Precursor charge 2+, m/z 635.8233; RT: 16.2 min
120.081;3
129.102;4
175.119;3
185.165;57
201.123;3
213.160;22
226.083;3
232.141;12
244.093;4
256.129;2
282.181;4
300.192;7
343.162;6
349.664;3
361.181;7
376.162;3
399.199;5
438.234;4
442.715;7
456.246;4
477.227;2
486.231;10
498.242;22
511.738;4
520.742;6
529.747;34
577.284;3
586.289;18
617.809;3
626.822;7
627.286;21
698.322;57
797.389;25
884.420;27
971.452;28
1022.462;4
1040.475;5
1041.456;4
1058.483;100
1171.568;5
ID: VLSSSVAEHEGR, probability 99%
PTMs: none | Formula: C52H87N17O20 | Calculated monoisotopic mass: 1269.6313 Da | Mass error: +0.6 ppm | Matched intensity: 93% | Backbone bonds with an ion: 11 of 11 | Species: Pisum sativum | Neutral mass: 1269.632 Da | Order not fixed by the main ion series: none
Fragment annotation:
| m/z | ion |
|---|---|
| 175.119 | y1 +R |
| 232.141 | y2 +G |
| 361.181 | y3 +E |
| 498.242 | y4 +H |
| 627.286 | y5 +E |
| 698.322 | y6 +A |
| 349.664 | y6^2 |
| 797.389 | y7 +V |
| 399.199 | y7^2 |
| 884.420 | y8 +S |
| 442.715 | y8^2 |
| 971.452 | y9 +S |
| 486.231 | y9^2 |
| 1058.483 | y10 +S |
| 529.747 | y10^2 |
| 1171.568 | y11 +L |
| 586.289 | y11^2 |
| 213.160 | b2 +VL |
| 300.192 | b3 +S |
| 477.227 | y9-H2O^2 |
| 1040.475 | y10-H2O |
| 1041.456 | y10-NH3 |
| 520.742 | y10-H2O^2 |
| 577.284 | y11-H2O^2 |
| 282.181 | b3-H2O |
| 456.246 | b5-H2O |
| 185.165 | a2 |
| 626.822 | precursor-H2O^2 |
| 201.123 | internal LS |

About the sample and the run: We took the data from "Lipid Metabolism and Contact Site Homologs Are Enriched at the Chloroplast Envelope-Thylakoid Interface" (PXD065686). The sample is from Lathyrus oleraceus. Experimental condition: material: chloroplast membrane fraction; extract: sucrose gradient membrane fraction, in-gel tryptic digest. Digestion protease: trypsin. MS instrument: Orbitrap Eclipse.